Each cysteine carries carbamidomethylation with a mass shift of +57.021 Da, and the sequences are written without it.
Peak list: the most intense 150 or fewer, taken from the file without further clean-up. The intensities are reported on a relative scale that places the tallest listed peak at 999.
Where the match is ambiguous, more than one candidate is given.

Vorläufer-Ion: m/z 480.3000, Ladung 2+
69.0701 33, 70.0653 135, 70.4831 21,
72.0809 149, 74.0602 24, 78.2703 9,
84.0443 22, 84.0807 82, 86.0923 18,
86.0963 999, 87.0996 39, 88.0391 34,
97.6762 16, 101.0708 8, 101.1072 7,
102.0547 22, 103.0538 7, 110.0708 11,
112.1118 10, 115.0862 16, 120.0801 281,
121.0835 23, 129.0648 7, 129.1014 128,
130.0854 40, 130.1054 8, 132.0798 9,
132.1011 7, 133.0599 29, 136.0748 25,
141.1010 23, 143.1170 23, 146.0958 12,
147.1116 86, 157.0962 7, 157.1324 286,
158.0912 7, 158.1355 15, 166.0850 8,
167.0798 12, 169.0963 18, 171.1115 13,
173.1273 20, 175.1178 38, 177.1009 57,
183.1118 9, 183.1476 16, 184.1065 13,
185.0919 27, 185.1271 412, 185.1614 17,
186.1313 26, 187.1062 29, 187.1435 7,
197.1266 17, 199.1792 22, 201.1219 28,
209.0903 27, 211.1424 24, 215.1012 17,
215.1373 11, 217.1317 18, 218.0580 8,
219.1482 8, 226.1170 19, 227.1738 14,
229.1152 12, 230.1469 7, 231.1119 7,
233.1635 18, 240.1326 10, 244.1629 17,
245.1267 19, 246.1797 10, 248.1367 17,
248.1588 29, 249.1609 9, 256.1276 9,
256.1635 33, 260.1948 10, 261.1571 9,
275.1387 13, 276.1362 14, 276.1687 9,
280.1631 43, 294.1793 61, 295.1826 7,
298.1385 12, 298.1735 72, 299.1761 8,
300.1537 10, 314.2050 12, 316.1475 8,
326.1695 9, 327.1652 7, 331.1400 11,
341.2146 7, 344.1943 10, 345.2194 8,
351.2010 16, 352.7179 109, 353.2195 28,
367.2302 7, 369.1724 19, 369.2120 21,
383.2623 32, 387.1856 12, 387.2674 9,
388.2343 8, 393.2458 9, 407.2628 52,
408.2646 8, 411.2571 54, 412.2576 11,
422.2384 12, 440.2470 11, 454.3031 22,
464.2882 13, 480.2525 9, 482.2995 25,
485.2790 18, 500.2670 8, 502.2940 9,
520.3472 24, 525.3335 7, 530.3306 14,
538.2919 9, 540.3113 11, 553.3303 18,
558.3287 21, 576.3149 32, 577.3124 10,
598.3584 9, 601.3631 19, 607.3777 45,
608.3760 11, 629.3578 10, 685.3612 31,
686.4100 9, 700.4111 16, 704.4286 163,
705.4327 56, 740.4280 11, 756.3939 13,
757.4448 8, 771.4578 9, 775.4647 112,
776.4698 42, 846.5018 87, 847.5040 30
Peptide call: IAAPSLLFK (almost certain)
Modifications: none | Elemental formula: C47H78N10O11 | Theoretical neutral mass: 958.5852 Da | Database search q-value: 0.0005
Peak labels:
y1: 147.1116
y2: 294.1793
y3: 407.2628
y4: 520.3472
y5: 607.3777
y6: 704.4286
y6++: 352.7179
y7: 775.4647
y7++: 388.2343
y8: 846.5018
b2: 185.1271
b3: 256.1635
b5: 440.2470
b6: 553.3303
y1-H2O: 129.1014
y1-NH3: 130.0854
y2-H2O: 276.1687
b5-H2O: 422.2384
a2: 157.1324
a6: 525.3335
internal-AP-CO: 141.1010
internal-PS-CO: 157.0962
internal-PS-H2O: 167.0798
internal-AP: 169.0963
internal-SL-CO: 173.1273
internal-SL-H2O: 183.1118
internal-PS: 185.0919
internal-LL-CO: 199.1792
internal-SL: 201.1219
internal-LL: 227.1738
internal-LF-CO: 233.1635
internal-AAP: 240.1326
internal-APS: 256.1276
internal-LF: 261.1571
internal-PSL-H2O: 280.1631
internal-PSL: 298.1735
internal-SLL: 314.2050
internal-AAPS: 327.1652
internal-APSL: 369.2120
internal-PSLL: 411.2571
immonium P: 70.0653
immonium K-NH3: 84.0807
immonium L/I: 86.0963
immonium K: 101.1072
immonium F: 120.0801
immonium L/I M+1: 87.0996
immonium F M+1: 121.0835
y1-H2O M+1: 130.1054
a2 M+1: 158.1355
b2 M+1: 186.1313
y2 M+1: 295.1826
internal-PSL M+1: 299.1761
y6++ M+1: 353.2195
y3 M+1: 408.2646
internal-PSLL M+1: 412.2576
y5 M+1: 608.3760
y6 M+1: 705.4327
y7 M+1: 776.4698
y8 M+1: 847.5040

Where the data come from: Proteins were digested with trypsin. The instrument in this experiment was Q Exactive Plus; ions were fragmented by HCD.